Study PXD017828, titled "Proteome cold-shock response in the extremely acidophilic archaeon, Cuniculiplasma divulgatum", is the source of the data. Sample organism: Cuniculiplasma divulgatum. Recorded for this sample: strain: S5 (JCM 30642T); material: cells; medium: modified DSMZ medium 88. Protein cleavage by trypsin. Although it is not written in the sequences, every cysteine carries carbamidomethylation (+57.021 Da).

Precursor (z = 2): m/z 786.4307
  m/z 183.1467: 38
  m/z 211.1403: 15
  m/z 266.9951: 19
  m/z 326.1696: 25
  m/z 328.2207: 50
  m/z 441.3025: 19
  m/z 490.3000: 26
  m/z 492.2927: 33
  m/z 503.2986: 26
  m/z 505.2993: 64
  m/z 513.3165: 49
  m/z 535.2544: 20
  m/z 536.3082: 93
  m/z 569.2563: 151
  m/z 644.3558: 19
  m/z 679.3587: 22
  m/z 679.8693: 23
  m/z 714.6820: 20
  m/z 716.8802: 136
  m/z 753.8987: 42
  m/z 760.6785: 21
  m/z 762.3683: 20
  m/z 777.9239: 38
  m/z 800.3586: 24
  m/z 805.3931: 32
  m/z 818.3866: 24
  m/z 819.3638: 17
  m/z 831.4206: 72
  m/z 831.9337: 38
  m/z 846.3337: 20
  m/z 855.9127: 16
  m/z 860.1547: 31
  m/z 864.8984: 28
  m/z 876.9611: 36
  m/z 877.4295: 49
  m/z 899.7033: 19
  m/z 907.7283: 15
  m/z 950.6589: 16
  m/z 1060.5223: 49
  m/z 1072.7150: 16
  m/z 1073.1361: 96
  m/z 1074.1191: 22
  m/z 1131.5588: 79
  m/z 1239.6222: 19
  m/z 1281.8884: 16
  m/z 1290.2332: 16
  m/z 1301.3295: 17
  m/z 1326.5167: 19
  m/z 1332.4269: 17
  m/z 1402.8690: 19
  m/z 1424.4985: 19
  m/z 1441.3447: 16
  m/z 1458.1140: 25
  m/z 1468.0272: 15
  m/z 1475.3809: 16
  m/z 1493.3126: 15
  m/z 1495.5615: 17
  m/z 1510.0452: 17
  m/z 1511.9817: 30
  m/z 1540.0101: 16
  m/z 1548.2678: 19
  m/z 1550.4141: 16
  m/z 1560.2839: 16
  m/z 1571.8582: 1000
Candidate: TILIANTSNMPVAAR (fairly confident, 90%)
Molecular formula: C67H118N20O21S | Calculated mass: 1570.8501 Da | Explained intensity: 44% | Bond coverage: 6 of 14 | Protein match: A-type ATP synthase subunit A (atpA, A0A1N5S1F9) | Species: Cuniculiplasma divulgatum | Order not fixed by the main ion series: T1-I2, N6-N9, P11-R15
Marked peaks: 328.2207 -> b3, 441.3025 -> b4, 513.3165 -> y5, 644.3558 -> y6, 679.3587 -> y13(2+), 777.9239 -> precursor-NH3(2+), 1060.5223 -> y10, 1131.5588 -> y11, 1571.8582 -> precursor